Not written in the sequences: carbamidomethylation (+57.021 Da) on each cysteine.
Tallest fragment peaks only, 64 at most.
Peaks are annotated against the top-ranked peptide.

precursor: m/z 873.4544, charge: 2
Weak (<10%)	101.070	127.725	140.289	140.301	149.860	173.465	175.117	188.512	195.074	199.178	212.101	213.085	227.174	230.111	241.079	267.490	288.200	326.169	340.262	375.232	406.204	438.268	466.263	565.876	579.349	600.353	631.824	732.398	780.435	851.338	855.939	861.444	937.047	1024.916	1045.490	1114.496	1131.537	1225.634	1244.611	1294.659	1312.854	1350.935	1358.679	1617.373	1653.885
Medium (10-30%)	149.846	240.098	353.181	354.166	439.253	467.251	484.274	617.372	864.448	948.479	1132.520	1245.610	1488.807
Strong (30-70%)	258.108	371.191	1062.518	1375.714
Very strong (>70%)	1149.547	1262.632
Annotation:
y1 +R 175.117
y2 +I 288.200
y3 +S 375.232
y4 +K[GG] 617.372
y5 +D 732.398
y6 +E 861.444
y7 +S 948.479
y8 +N 1062.518
y9 +S 1149.547
y10 +L 1262.632
y10++ 631.824
y11 +I 1375.714
y12 +L 1488.807
b2 +QE 258.108
b3 +L 371.191
b4 +I 484.274
y4-NH3 600.353
y8-NH3 1045.490
y9-H2O 1131.537
y9-NH3 1132.520
y10-H2O 1244.611
y10-NH3 1245.610
y11-NH3 1358.679
b2-H2O 240.098
b2-NH3 241.079
b3-H2O 353.181
b3-NH3 354.166
b4-H2O 466.263
b4-NH3 467.251
b5-H2O 579.349
b7-H2O 780.435
a1 101.070
a2 230.111
precursor-H2O++ 864.448
int. LI-CO 199.178
int. LI 227.174
Ranked matches:
* QELILSNSEDK[GG]SIR: 99%
Chemical formula: C72H124N22O28 | Share of listed intensity explained: 85% | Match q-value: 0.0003 | Source protein: Coatomer subunit alpha (Copa, Q8CIE6) | Position in protein: 261-274 | Observed mass: 1744.894 Da | Order not shown by the fragments: Q1-E2

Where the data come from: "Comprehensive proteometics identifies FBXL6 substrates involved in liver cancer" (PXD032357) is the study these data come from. This one is from Mus musculus. Sample conditions: material: liver tissue; health: hepatocellular carcinoma. Proteins were digested with trypsin. Data were collected with HCD fragmentation on Orbitrap Fusion.